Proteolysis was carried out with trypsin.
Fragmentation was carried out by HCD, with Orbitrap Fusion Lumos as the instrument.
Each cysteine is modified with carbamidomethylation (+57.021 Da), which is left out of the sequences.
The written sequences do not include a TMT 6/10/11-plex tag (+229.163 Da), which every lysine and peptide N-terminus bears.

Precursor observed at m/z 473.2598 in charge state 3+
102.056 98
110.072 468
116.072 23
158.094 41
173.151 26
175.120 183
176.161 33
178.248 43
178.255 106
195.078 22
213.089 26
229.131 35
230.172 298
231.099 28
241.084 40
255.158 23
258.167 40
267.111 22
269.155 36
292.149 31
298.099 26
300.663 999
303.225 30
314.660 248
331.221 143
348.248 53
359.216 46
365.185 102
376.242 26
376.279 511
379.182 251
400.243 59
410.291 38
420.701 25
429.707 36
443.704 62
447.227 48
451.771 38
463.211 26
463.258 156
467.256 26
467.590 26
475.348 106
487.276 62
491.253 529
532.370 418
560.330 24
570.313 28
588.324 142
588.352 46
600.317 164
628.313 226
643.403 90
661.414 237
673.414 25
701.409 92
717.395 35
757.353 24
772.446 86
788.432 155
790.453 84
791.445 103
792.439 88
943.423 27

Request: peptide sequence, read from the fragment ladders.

The neutral mass is 1416.758 Da for the 3+ precursor at m/z 473.2598.

The y series is read from the C-terminus and starts from water plus a proton (19.018):
y1 376.279: +357.261 = K(+229.16)
y2 475.348: +99.069 = V
y3 532.370: +57.022 = G
y4 661.414: +129.044 = E
y5 790.453: +129.039 = E
From the final y ion to the full peptide (MH+): 627.31 = a gap, left open

For the b series, read from the N-terminus and start from a proton (1.007):
b1 331.221: +330.214 = T with the terminal +229.16
b2 491.253: +160.032 = C(+57.02)
b3 628.313: +137.060 = H
b4 757.353: +129.040 = E
b 943.423: +186.070 = a gap, perhaps W, or A + D, or E + G
From the last b ion to the whole peptide (MH+, less water): 456.33 = a gap, perhaps K(+229.16) + V

The peptide TCHEEGVK is the match, with a theoretical mass of 1416.744 Da.

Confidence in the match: 0.99
Assigned peaks: E immonium at 102.056, H immonium at 110.072, intact tag at 230.172, internal HE at 267.111, internal CH at 298.099, a1 at 303.225, b3^2+ at 314.660, b1 at 331.221, y1 at 376.279, b4^2+ at 379.182, b5^2+ at 443.704, b6-H2O^2+ at 463.211, a2 at 463.258, p-H2O^3+ at 467.256, p-H2O^3+ iso1 at 467.590, y2 at 475.348, b2 at 491.253, y3 at 532.370, a3 at 600.317, b3 at 628.313, y4-H2O at 643.403, y4 at 661.414, b4 at 757.353, y5-H2O at 772.446, y5 at 790.453, b6 at 943.423